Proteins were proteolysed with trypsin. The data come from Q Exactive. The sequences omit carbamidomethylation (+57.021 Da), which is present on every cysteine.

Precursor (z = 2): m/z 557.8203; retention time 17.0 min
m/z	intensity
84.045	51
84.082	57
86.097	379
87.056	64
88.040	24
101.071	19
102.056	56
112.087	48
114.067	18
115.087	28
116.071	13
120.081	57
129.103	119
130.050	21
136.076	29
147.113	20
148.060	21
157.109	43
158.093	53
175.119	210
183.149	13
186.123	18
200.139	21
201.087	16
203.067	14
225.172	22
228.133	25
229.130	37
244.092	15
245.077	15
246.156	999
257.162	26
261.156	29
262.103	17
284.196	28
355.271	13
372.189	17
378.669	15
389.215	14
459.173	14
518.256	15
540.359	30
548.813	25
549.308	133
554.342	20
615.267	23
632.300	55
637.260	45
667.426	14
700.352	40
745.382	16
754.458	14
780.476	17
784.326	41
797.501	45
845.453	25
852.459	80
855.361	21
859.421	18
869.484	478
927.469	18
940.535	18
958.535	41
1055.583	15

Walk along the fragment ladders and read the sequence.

Precursor m/z 557.8203 at 2+ works out to 1113.626 Da neutral mass.

Beginning at water plus a proton (19.018), read the y ions from the C-terminus:
y1 175.119: +156.101 = R
y2 246.156: +71.037 = A
y 845.453: +599.297 = an unassigned stretch
y 958.535: +113.082 = L/I
The whole peptide (MH+) lies 156.10 above the last y ion, matching R

b series from the N-terminal end, starting value H+ (1.007):
b 554.342: +553.335 = an unassigned stretch
b 667.426: +113.084 = L/I
b 754.458: +87.032 = S
b 869.484: +115.026 = D
Remaining mass between the last b ion and MH+ - H2O: 227.14 = a mass that would fit A + R, or L/I + N, or Q + V

Across the two ladders, b 554.342 to the complement of y 845.453: 284.15 = a mass that would fit Q + R

Partial sequence: RL[284.15 Da]LSDAR. Leu and Ile weigh the same, so both are written L.

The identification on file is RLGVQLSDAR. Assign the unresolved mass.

- GVQ: calculated 284.148, observed 284.15
The peptide's calculated mass is 1113.625 Da.

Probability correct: 99%
Peaks accounted for:
84.045 → Q-NH3 immonium
86.097 → L/I immonium
88.040 → D immonium
101.071 → Q immonium
112.087 → R-NH3 immonium
157.109 → y1-H2O
158.093 → y1-NH3
175.119 → y1
200.139 → int. VQ-CO
203.067 → int. SD
228.133 → int. VQ
229.130 → y2-NH3
246.156 → y2
548.813 → precursor-H2O 2+
549.308 → precursor-NH3 2+
554.342 → b5
667.426 → b6
754.458 → b7
845.453 → y8
852.459 → b8-NH3
869.484 → b8
958.535 → y9
Another precursor seems to contribute: IKAEEEININEQNK/3 at m/z 557.96, with y1 147.113, y2 261.156, y3 389.215, y4 518.256, y5 632.300, b6 700.352, y6 745.382